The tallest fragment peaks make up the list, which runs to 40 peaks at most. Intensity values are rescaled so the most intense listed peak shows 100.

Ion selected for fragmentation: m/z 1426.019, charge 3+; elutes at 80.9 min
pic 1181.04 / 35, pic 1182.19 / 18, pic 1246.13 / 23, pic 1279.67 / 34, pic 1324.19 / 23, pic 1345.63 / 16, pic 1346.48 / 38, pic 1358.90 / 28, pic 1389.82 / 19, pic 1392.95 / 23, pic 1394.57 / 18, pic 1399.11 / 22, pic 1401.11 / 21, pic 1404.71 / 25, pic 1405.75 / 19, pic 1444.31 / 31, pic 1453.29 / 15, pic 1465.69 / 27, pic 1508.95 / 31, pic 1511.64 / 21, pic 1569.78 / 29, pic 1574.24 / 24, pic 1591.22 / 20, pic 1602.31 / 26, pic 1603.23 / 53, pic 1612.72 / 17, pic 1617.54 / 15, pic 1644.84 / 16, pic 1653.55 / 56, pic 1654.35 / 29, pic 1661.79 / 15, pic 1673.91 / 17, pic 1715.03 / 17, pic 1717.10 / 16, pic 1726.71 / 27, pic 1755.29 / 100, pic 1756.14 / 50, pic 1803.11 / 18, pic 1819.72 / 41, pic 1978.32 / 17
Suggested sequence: ISSYGEEGFTGELDVTVEFTFTDN[Deamidated]NELVIEYLATTNKK with an M+1 precursor
Assignment confidence: tentative, 45%
Not ruled out: ISSYGEEGFTGELDVTVEFTFTDNN[Deamidated]ELVIEYLATTNKK with an M+1 precursor - tentative, 45%
Protein: Aldose 1-epimerase (PRMUPPPA20_09420, A0A1M7JJE0)
Protein positions: 143-180
Neutral mass: 4275.035 Da (M+1 peak)
Ions assigned, assuming the first:
pic 1181.04 / 35 none, pic 1182.19 / 18 none, pic 1246.13 / 23 y21^2+, pic 1279.67 / 34 y11, pic 1324.19 / 23 none, pic 1345.63 / 16 none, pic 1346.48 / 38 y23^2+, pic 1358.90 / 28 none, pic 1389.82 / 19 none, pic 1392.95 / 23 y12, pic 1394.57 / 18 none, pic 1399.11 / 22 none, pic 1401.11 / 21 none, pic 1404.71 / 25 none, pic 1405.75 / 19 none, pic 1444.31 / 31 none, pic 1453.29 / 15 y25^2+, pic 1465.69 / 27 none, pic 1508.95 / 31 none, pic 1511.64 / 21 none, pic 1569.78 / 29 none, pic 1574.24 / 24 y27^2+, pic 1591.22 / 20 none, pic 1602.31 / 26 none, pic 1603.23 / 53 y28^2+, pic 1612.72 / 17 none, pic 1617.54 / 15 none, pic 1644.84 / 16 none, pic 1653.55 / 56 y29^2+, pic 1654.35 / 29 none, pic 1661.79 / 15 none, pic 1673.91 / 17 none, pic 1715.03 / 17 none, pic 1717.10 / 16 none, pic 1726.71 / 27 none, pic 1755.29 / 100 y31^2+, pic 1756.14 / 50 none, pic 1803.11 / 18 none, pic 1819.72 / 41 y32^2+, pic 1978.32 / 17 none

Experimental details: Proteins were cut into peptides with trypsin. How were the ions fragmented? By CID. Fragment m/z values are accurate only to about 0.5.